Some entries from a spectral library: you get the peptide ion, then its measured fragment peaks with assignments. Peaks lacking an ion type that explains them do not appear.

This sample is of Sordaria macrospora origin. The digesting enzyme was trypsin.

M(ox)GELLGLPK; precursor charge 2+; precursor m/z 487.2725
84.081	32	immonium K-NH3
86.097	100	immonium L/I
129.102	54	y1-H2O+
130.086	47	y1-NH3+
147.113	93	y1+
205.064	10	b2+
226.155	8	y2-H2O+
244.165	43	y2+
334.107	8	b3+
414.269	12	y4+
455.273	71	precursor-CH4SO++
640.440	9	y6+
826.506	7	y8+
Certainty: almost certain